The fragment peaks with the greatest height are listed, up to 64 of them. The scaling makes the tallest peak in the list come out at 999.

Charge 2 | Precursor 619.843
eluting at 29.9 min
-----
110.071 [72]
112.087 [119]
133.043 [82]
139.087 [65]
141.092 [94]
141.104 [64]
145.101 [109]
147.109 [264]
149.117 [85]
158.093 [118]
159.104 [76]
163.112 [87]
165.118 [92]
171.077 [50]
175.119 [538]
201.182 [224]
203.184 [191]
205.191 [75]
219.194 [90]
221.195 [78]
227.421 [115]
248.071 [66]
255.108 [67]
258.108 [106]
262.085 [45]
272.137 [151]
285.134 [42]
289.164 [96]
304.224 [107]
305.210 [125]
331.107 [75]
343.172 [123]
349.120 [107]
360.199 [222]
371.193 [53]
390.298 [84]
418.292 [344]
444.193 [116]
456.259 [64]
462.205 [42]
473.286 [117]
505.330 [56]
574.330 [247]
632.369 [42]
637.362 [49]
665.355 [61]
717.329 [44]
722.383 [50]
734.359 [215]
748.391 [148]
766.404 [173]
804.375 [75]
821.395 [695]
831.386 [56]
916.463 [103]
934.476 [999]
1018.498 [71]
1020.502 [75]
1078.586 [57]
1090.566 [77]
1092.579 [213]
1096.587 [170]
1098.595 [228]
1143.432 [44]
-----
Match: (itraq8)-ISC(cam)TIANR
Posterior probability: 99%
Modifications: an iTRAQ 8-plex tag on the N-terminus and carbamidomethylation on C3
Formula: C44[13C]7H91N16[15N]O16S
Share of listed intensity explained: 49%
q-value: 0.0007
Peaks accounted for:
* 112.087 = immonium R-NH3
* 133.043 = immonium C(cam)
* 158.093 = y(1)-NH3
* 175.119 = y(1)
* 248.071 = SC(cam) internal
* 262.085 = C(cam)T internal
* 272.137 = y(2)-NH3
* 289.164 = y(2)
* 305.210 = whole tag
* 331.107 = SC(cam)T-H2O internal
* 343.172 = y(3)-NH3
* 349.120 = SC(cam)T internal
* 360.199 = y(3)
* 390.298 = a(1)
* 418.292 = b(1)
* 456.259 = y(4)-NH3
* 462.205 = SC(cam)TI internal
* 473.286 = y(4)
* 505.330 = b(2)
* 574.330 = y(5)
* 637.362 = a(3)
* 665.355 = b(3)
* 717.329 = y(6)-NH3
* 734.359 = y(6)
* 748.391 = b(4)-H2O
* 766.404 = b(4)
* 804.375 = y(7)-NH3
* 821.395 = y(7)

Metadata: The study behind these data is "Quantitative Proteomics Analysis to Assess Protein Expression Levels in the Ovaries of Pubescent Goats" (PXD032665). The sample is from Capra hircus. Sample details: strain: Anhui white goat; material: ovary; itraq mix: prepubertal and pubertal ovaries. Proteolysis was carried out with trypsin. MS/MS acquired on Q Exactive HF.